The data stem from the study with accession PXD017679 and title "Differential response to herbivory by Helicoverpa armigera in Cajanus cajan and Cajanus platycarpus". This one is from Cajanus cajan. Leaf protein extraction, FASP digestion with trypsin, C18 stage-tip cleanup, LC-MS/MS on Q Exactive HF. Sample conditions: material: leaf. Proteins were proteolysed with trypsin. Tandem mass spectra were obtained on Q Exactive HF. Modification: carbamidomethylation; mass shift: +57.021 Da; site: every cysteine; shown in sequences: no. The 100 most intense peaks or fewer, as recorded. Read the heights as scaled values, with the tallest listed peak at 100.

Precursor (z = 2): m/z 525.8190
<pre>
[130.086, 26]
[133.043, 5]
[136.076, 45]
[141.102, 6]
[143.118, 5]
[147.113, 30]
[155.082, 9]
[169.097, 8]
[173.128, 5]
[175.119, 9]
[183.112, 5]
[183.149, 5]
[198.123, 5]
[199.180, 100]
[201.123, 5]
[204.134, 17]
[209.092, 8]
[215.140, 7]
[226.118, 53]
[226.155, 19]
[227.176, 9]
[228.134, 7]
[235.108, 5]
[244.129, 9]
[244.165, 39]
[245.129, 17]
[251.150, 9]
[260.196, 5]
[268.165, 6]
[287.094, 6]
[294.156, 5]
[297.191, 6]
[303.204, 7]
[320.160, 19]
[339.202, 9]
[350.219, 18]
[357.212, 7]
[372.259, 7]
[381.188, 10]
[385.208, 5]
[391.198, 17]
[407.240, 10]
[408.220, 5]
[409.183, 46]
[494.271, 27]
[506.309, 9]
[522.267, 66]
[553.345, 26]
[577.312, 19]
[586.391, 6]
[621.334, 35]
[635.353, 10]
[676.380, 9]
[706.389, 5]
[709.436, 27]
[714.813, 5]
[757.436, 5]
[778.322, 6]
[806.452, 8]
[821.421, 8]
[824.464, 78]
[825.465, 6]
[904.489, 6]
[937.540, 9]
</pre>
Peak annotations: y1 at 147.113; y2 at 204.134; y3 at 303.204; y5 at 553.345; y7 at 709.436; y8 at 824.464; y9 at 937.540; b2 at 227.176; b6 at 635.353; y1-NH3 at 130.086; y8-H2O at 806.452; a2 at 199.180; internal GVH at 294.156; internal VHL at 350.219; internal IDGV at 385.208; internal GVHL at 407.240; internal DGVH at 409.183; y8 M+1 at 825.465
Top hit: LIDGVHLVGK [very high]
Mass error: +0.1 ppm
Matched intensity: 43%
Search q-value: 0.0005
Protein: Enhancer of mRNA-decapping protein 4 (KK1_017342, A0A151T6Z2)
Residues: 103-112
Observed mass: 1049.623 Da